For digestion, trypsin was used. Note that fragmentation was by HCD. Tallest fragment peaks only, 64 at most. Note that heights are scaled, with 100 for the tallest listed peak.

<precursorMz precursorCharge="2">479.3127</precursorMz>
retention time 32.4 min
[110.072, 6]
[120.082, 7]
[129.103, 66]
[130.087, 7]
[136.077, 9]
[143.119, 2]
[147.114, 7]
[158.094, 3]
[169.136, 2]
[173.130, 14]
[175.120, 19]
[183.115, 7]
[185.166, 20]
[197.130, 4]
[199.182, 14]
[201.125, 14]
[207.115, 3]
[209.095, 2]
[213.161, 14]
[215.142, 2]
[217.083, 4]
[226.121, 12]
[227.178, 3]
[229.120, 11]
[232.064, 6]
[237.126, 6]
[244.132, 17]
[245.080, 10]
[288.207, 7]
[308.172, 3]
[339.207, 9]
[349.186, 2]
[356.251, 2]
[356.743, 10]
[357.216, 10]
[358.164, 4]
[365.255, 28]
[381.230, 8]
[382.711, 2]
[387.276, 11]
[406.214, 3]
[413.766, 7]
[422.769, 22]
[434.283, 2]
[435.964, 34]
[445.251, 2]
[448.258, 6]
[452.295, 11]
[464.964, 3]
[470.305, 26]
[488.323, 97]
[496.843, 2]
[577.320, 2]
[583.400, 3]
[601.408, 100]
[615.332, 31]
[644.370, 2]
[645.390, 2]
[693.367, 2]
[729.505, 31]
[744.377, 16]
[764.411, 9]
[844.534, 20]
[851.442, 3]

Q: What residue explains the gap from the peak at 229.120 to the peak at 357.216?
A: The gap comes to 128.096. The residue that fits is lysine (K), residue mass 128.095.

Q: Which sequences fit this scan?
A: LDKLTVLR
Probability: 0.99
Runners-up: none

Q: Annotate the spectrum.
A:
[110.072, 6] [?]
[120.082, 7] [?]
[129.103, 66] [?]
[130.087, 7] [?]
[136.077, 9] [?]
[143.119, 2] [?]
[147.114, 7] [?]
[158.094, 3] [y1-NH3]
[169.136, 2] [?]
[173.130, 14] [?]
[175.120, 19] [y1]
[183.115, 7] [?]
[185.166, 20] [int VL-CO]
[197.130, 4] [int LT-H2O]
[199.182, 14] [?]
[201.125, 14] [a2]
[207.115, 3] [?]
[209.095, 2] [?]
[213.161, 14] [int VL]
[215.142, 2] [int LT]
[217.083, 4] [?]
[226.121, 12] [?]
[227.178, 3] [?]
[229.120, 11] [b2]
[232.064, 6] [?]
[237.126, 6] [?]
[244.132, 17] [int DK]
[245.080, 10] [?]
[288.207, 7] [y2]
[308.172, 3] [?]
[339.207, 9] [b3-H2O]
[349.186, 2] [?]
[356.251, 2] [y6-H2O^2]
[356.743, 10] [y6-NH3^2]
[357.216, 10] [b3]
[358.164, 4] [?]
[365.255, 28] [y6^2]
[381.230, 8] [?]
[382.711, 2] [?]
[387.276, 11] [y3]
[406.214, 3] [?]
[413.766, 7] [y7-H2O^2]
[422.769, 22] [y7^2]
[434.283, 2] [?]
[435.964, 34] [?]
[445.251, 2] [?]
[448.258, 6] [?]
[452.295, 11] [b4-H2O]
[464.964, 3] [?]
[470.305, 26] [b4]
[488.323, 97] [y4]
[496.843, 2] [?]
[577.320, 2] [?]
[583.400, 3] [y5-H2O]
[601.408, 100] [y5]
[615.332, 31] [?]
[644.370, 2] [?]
[645.390, 2] [?]
[693.367, 2] [?]
[729.505, 31] [y6]
[744.377, 16] [?]
[764.411, 9] [?]
[844.534, 20] [y7]
[851.442, 3] [?]